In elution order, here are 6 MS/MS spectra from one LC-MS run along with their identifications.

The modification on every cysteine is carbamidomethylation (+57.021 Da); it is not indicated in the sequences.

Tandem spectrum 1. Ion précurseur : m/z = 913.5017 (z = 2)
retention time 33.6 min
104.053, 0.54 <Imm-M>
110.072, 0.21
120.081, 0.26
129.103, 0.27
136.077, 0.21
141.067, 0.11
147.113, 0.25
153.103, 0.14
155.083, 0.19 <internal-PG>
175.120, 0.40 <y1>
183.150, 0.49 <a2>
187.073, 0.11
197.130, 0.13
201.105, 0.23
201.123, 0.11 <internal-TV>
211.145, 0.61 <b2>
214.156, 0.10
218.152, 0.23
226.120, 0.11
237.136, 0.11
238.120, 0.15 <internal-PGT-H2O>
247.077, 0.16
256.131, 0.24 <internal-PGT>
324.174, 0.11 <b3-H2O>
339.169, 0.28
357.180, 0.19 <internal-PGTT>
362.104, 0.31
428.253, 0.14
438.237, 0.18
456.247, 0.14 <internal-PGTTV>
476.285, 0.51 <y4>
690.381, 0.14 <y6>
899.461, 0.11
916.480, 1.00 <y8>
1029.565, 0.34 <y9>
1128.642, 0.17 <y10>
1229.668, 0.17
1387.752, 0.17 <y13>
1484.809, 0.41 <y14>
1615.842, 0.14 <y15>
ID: LPMPGTTVLPEVDTSLR (0.99)
PTMs: none; Formula: C80H136N20O26S; Cleavages seen: 9 of 16

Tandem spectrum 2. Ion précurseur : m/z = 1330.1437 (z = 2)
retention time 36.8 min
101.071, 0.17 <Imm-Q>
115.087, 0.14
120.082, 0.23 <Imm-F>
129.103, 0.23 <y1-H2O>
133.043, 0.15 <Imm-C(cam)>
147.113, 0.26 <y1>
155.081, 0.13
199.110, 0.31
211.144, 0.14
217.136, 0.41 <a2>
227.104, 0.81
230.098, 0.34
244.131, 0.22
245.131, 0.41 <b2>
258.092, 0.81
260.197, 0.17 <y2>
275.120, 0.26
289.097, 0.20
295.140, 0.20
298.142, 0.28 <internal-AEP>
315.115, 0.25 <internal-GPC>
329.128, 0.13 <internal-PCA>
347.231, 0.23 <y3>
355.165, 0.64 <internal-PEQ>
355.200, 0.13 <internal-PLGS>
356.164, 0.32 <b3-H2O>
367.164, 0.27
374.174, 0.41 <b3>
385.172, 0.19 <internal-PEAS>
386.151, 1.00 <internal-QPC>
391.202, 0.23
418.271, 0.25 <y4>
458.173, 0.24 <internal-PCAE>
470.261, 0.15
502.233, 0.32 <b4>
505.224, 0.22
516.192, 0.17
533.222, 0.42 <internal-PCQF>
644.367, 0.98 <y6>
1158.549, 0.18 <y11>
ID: FPEQPCQFPLGSLGPCAEPEASLK (0.90)
PTMs: only the fixed ones; Formula: C118H179N29O37S2; Cleavages seen: 9 of 23

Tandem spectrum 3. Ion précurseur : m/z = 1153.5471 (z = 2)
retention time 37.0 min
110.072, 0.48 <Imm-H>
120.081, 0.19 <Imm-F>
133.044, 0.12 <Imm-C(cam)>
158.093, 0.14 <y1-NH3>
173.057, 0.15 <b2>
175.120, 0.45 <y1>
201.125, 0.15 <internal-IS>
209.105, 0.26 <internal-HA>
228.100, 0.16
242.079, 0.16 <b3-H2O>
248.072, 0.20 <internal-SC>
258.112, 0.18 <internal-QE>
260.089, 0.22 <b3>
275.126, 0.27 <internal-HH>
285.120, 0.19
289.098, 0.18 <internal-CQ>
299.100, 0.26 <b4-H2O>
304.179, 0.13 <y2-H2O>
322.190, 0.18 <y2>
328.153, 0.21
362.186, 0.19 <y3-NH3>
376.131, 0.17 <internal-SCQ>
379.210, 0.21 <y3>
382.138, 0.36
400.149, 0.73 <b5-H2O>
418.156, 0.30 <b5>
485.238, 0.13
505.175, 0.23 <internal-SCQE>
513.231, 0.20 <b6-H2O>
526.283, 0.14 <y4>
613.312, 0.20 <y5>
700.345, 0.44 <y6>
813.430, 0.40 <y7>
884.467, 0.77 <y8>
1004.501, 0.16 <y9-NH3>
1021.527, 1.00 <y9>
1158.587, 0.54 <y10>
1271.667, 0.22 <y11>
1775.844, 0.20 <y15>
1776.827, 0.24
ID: DGSGTISCQELHHALSSFGFR (0.99)
PTMs: only the fixed ones; Formula: C98H148N30O33S; Cleavages seen: 15 of 20

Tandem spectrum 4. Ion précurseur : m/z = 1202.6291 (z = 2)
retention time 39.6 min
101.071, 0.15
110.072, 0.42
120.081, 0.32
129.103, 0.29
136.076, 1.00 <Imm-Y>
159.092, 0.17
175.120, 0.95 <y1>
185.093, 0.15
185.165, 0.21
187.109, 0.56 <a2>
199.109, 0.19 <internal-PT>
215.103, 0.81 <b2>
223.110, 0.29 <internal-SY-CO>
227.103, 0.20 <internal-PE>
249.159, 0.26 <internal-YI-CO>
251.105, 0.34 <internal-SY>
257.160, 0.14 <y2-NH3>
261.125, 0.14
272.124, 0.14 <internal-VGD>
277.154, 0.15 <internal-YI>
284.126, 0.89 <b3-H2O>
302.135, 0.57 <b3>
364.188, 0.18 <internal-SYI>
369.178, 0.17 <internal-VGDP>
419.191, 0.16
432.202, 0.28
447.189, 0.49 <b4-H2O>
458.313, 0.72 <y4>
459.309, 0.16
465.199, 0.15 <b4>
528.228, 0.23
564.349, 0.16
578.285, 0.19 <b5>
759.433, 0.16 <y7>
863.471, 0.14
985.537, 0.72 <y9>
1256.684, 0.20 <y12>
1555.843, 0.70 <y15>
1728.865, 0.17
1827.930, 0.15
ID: DVSYIVGDPTTSAIPESVDLAVR (0.90)
PTMs: none; Formula: C105H170N26O38; Cleavages seen: 10 of 22

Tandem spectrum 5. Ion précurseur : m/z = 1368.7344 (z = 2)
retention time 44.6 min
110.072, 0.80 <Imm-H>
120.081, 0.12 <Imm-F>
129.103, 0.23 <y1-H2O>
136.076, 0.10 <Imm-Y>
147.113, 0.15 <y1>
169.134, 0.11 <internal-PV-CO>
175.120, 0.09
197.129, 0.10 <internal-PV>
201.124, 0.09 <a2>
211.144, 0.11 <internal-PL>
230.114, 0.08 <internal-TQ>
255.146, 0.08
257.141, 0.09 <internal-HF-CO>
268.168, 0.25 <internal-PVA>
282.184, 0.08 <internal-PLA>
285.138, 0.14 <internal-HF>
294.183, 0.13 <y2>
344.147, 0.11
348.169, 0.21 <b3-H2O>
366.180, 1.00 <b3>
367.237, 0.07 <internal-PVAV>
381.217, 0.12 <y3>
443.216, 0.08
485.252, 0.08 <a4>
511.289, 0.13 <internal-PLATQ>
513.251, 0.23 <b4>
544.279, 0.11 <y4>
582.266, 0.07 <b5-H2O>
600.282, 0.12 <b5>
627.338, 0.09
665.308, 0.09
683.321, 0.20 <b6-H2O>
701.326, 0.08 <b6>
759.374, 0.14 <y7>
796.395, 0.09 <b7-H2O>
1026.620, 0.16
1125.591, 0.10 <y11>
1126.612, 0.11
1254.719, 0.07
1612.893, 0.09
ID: DLHFSTISSPLATQLPVAVGSAYSFK (0.90)
PTMs: none; Formula: C126H194N30O38; Cleavages seen: 10 of 25

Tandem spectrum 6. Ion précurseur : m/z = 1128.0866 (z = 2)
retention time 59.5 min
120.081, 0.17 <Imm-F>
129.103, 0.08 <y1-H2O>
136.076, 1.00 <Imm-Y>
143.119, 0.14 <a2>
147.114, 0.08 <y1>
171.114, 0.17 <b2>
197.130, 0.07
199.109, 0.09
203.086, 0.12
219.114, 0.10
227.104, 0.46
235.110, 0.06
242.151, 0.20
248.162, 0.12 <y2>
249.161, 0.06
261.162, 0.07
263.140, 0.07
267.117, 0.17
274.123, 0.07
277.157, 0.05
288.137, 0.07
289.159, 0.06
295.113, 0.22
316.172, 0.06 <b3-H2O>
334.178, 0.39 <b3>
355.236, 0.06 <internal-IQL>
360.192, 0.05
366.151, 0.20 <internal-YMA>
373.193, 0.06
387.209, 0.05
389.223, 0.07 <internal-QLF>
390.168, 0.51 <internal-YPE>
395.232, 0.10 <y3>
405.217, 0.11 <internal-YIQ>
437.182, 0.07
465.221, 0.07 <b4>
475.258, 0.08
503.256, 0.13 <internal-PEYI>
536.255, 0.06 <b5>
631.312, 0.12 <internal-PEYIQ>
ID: AVYMALFSAYPEYIQLFTK (0.90)
PTMs: none; Formula: C110H159N21O28S; Cleavages seen: 7 of 18

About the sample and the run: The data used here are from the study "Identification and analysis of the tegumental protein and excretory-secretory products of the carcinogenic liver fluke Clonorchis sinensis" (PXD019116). The study covers Rattus norvegicus and Clonorchis sinensis. Sample conditions: time: adult stage. The protease used was trypsin. Instrument | LTQ Orbitrap Elite.